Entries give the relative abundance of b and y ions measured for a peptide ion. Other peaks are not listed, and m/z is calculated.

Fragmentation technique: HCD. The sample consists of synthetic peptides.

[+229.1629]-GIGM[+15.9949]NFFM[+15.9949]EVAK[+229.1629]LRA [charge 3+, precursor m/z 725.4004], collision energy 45
246.156: 135 y2
287.192: 847 b1
358.753: 85 y4^2+
359.240: 152 y3
394.271: 85 y5^2+
400.276: 694 b2
443.805: 440 y6^2+
457.297: 999 b3
508.327: 186 y7^2+
604.333: 288 b4
655.379: 102 y9^2+
716.498: 186 y4
718.376: 423 b5
787.535: 288 y5
865.444: 119 b6
886.604: 288 y6
1015.646: 305 y7

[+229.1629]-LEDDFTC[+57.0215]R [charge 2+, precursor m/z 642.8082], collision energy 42
175.119: 949 y1
335.150: 220 y2
343.254: 380 b1
436.197: 110 y3
472.297: 240 b2
583.266: 759 y4
587.324: 380 b3
698.293: 350 y5
702.351: 999 b4
813.320: 90 y6
849.419: 150 b5
942.362: 70 y7
950.467: 30 b6

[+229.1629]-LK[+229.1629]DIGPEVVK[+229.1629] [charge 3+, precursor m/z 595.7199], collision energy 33
343.254: 40 b1
350.760: 30 b2^2+
376.276: 170 y1
400.758: 80 y5^2+
408.273: 999 b3^2+
429.268: 10 y6^2+
464.815: 350 b4^2+
475.344: 170 y2
493.326: 220 b5^2+
541.852: 40 b6^2+
574.413: 130 y3
606.374: 300 b7^2+
655.908: 200 b8^2+
703.455: 40 y4
705.442: 110 b9^2+
721.953: 60 y9^2+
800.508: 110 y5
857.529: 190 y6
928.623: 30 b4
970.613: 180 y7
985.645: 50 b5

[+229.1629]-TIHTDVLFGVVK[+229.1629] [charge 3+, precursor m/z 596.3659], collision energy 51
291.184: 370 b3^2+
331.218: 480 b1
341.708: 170 b4^2+
376.276: 320 y1
399.221: 709 b5^2+
444.302: 999 b2
448.756: 30 b6^2+
475.344: 230 y2
574.413: 40 y3
581.361: 140 b3
631.434: 110 y4
682.409: 10 b4
778.502: 40 y5
797.435: 120 b5

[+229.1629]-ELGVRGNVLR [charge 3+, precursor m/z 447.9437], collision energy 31
175.119: 999 y1
359.213: 285 b1
392.748: 143 b5^2+
478.280: 428 b7^2+
492.309: 571 y9^2+
527.814: 999 b8^2+
529.318: 714 b3
558.336: 571 y5
584.356: 856 b9^2+
628.387: 285 b4